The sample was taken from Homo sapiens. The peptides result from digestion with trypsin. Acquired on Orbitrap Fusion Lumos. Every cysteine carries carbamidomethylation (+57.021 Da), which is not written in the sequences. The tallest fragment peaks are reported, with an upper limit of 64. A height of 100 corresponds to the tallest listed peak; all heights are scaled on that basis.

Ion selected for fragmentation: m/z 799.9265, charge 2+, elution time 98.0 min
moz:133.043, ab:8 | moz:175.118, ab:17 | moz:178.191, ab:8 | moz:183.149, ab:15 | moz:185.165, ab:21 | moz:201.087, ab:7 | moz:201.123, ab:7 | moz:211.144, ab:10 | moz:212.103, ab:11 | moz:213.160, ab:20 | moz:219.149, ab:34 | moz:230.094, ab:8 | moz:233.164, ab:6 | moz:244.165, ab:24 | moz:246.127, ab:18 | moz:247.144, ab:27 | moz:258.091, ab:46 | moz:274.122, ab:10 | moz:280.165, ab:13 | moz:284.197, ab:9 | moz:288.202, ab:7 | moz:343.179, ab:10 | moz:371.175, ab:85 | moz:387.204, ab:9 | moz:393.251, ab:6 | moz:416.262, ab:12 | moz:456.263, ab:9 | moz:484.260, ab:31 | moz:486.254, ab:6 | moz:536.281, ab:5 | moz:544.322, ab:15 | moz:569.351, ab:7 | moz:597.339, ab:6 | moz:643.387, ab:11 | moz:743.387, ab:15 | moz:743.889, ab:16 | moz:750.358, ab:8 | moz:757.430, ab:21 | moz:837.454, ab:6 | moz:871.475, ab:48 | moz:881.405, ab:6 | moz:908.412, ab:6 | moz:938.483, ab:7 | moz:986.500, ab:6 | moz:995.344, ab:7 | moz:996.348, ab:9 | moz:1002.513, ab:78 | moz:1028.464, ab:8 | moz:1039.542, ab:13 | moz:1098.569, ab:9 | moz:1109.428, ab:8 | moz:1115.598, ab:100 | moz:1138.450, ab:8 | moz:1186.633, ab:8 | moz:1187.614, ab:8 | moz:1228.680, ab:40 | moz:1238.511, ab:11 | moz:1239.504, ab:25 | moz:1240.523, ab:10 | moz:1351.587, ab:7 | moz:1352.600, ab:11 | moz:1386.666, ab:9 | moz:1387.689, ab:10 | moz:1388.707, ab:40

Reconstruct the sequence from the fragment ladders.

Precursor at m/z 799.9265 and 2+, hence neutral mass 1597.838 Da.

y series, C-terminal residue first, counted from water plus a proton (19.018):
y1 175.118: +156.100 = R
y2 288.202: +113.084 = L/I
y3 416.262: +128.060 = Q
y4 544.322: +128.060 = Q
y5 643.387: +99.065 = V
y6 757.430: +114.043 = N
y7 871.475: +114.045 = N
y8 1002.513: +131.038 = M
y9 1115.598: +113.085 = L/I
y10 1228.680: +113.082 = L/I
y11 1388.707: +160.027 = C(+57.02)
From the last y ion to the intact peptide (MH+): 210.14 = a gap, perhaps L/I + P

b ladder from the N-terminus, baseline proton = 1.007:
b2 211.144: +210.137 = a gap, perhaps L/I + P
b3 371.175: +160.031 = C(+57.02)
b4 484.260: +113.085 = L/I
b5 597.339: +113.079 = L/I

From these steps alone: [gap 210.137]CLLMNNVQQLR. Mass does not tell L from I, so L stands for either.

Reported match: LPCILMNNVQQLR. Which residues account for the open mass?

LP accounts for the 210.137 gap (calc. 210.137).
Calculated mass 1597.843 Da; observed 1597.838 Da.

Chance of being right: 99%
Peak labels: y1 +R at 175.118 | y2 +L at 288.202 | y3 +Q at 416.262 | y4 +Q at 544.322 | y5 +V at 643.387 | y6 +N at 757.430 | y7 +N at 871.475 | y8 +M at 1002.513 | y9 +L at 1115.598 | y10 +I at 1228.680 | y11 +C at 1388.707 | y12++ +P at 743.387 | b2 +LP at 211.144 | b3 +C at 371.175 | b4 +I at 484.260 | b5 +L at 597.339 | y9-NH3 at 1098.569 | a2 at 183.149 | a3 at 343.179 | a4 at 456.263 | a5 at 569.351 | internal-PC-CO at 230.094 | internal-CI-CO at 246.127 | internal-PC at 258.091 | internal-CI at 274.122 | internal-CIL at 387.204 | imm C(cam) at 133.043 | y12++ isotope at 743.889